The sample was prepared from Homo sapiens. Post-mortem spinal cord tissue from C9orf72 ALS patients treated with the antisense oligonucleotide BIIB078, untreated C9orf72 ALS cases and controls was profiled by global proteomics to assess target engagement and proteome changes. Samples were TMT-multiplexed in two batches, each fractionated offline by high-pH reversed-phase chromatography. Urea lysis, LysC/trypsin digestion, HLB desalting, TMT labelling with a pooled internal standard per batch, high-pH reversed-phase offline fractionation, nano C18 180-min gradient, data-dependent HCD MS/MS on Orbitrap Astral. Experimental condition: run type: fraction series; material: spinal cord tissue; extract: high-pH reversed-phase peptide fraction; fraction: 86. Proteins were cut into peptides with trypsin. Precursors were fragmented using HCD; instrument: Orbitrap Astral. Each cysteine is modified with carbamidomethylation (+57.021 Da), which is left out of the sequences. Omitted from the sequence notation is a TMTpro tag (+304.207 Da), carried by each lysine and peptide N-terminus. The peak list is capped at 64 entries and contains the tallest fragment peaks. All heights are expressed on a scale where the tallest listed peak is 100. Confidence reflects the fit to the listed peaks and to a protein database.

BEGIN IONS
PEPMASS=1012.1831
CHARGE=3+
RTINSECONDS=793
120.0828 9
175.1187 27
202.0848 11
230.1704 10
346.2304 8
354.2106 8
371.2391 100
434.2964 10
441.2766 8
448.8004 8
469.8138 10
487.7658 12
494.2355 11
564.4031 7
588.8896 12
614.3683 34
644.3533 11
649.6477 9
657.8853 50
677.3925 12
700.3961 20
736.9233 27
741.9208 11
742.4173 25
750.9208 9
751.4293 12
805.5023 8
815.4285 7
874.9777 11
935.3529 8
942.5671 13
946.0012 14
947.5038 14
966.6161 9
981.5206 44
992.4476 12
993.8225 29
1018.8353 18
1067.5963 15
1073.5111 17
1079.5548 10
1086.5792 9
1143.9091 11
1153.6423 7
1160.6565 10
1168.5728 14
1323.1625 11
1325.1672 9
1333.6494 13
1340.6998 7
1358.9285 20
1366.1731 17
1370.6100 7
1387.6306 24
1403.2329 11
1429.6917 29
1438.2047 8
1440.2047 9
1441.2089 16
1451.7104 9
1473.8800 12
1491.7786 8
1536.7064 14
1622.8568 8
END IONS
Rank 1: KASAFNSWFENAEEDLTDPVR (confidence 99%)
Chemical formula: C123[13C]14H206N30[15N]4O43; Monoisotopic mass: 3033.5329 Da; Precursor error: -1.8 ppm; Bonds covered: 11 of 20; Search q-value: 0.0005; Source protein: Spectrin alpha chain, non-erythrocytic 1 (SPTAN1, Q13813); Order not shown by the fragments: K1-A4, F5-N6, E10-N11, L16-D18, P19-V20
Matched peaks: y1 at 175.1187; y3 at 371.2391; y6 at 700.3961; y7 at 815.4285; y9 at 1073.5111; y12 at 1387.6306; b4 at 966.6161; b6^2 at 614.3683; b7^2 at 657.8853; b8^2 at 750.9208; b11^2 at 946.0012; b12^2 at 981.5206; y3-NH3 at 354.2106; y12-NH3 at 1370.6100; b8-H2O^2 at 741.9208; b8-NH3^2 at 742.4173; imm F at 120.0828; b8^2+i at 751.4293